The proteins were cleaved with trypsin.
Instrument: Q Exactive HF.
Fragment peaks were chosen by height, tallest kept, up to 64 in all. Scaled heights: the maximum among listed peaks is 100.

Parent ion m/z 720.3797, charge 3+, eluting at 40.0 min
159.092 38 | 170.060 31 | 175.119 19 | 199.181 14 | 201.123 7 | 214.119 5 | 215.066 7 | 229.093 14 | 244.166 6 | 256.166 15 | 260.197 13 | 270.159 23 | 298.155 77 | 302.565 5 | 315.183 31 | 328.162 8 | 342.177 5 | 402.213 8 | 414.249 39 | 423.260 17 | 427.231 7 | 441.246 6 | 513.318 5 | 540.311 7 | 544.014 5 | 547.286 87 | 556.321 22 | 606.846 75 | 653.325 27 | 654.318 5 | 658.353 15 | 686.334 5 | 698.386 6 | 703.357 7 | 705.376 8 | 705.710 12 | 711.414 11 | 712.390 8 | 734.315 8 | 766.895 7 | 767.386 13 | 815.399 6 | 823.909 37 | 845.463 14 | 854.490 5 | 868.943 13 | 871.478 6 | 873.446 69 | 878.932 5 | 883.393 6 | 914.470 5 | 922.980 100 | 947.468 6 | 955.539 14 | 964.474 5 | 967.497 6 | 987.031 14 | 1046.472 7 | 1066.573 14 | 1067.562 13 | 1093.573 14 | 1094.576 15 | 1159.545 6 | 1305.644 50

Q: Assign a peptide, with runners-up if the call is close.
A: WKVVNNIPDARDQAEYLK
Certainty: secure, 99%
Also possible: -

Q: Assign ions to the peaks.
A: 159.092 [W immonium]; 214.119 [internal VN]; 229.093 [internal NN]; 260.197 [y2]; 298.155 [b2-NH3]; 315.183 [b2]; 328.162 [internal VNN]; 342.177 [internal NNI]; 414.249 [b3]; 423.260 [y3]; 427.231 [internal VVNN]; 441.246 [internal VNNI]; 513.318 [b4]; 547.286 [y9++]; 653.325 [y11++]; 658.353 [y17+++]; 766.895 [y13++]; 815.399 [y14-NH3++]; 823.909 [y14++]; 854.490 [b7]; 868.943 [b15++]; 873.446 [y15++]; 914.470 [y16-NH3++]; 922.980 [y16++]; 987.031 [y17++]; 1066.573 [b9]; 1093.573 [y9]; 1094.576 [y9 13C]; 1305.644 [y11]